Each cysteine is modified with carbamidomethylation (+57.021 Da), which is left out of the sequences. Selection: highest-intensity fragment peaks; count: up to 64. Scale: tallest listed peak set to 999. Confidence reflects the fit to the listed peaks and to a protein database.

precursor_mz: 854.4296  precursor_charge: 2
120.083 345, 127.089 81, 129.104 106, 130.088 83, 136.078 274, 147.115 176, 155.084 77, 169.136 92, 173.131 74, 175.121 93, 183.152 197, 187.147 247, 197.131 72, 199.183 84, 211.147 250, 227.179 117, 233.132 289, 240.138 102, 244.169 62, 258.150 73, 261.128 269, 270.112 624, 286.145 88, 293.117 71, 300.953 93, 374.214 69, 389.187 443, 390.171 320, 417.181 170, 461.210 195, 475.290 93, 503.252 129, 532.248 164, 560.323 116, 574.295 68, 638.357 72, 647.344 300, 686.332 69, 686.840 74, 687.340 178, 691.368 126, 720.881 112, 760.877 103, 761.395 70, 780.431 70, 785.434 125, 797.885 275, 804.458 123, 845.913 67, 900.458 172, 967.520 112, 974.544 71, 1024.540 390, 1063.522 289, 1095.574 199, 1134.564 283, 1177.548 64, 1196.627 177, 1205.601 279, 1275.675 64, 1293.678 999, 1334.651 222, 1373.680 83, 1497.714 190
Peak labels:
- y1, 147.115
- y4, 475.290
- y5, 638.357
- y6, 785.434
- y7, 900.458
- y8, 1063.522
- y9, 1134.564
- y10, 1205.601
- y11, 1334.651
- y12, 1497.714
- y13²⁺, 797.885
- b2, 211.147
- b3, 374.214
- b4, 503.252
- b5, 574.295
- y1-H2O, 129.104
- y1-NH3, 130.088
- a2, 183.152
- p-NH3²⁺, 845.913
- int. PYE, 390.171
- int. PYEA, 461.210
- int. PYEAA, 532.248
- Imm-F, 120.083
- Imm-Y, 136.078
Best hit: IPYEAAYDFYNTIK (confidence 99%)
PTMs: none
Chemical formula: C82H114N16O24
Intensity explained: 40%
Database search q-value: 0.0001
Protein's organism: Brochothrix thermosphacta
Measured neutral mass: 1706.845 Da
Residues whose order the peaks leave open: N11-I13

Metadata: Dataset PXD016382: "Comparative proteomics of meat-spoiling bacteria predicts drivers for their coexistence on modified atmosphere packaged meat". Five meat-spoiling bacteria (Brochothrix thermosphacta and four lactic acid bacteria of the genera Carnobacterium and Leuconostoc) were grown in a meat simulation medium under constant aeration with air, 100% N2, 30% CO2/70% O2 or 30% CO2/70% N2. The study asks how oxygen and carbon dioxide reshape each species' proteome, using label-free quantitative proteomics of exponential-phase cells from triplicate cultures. Experimental condition: material: bacterial cells; medium: meat simulation medium; time: exponential growth phase. The digestion used trypsin. Fragmentation: HCD; instrument: Q Exactive HF-X.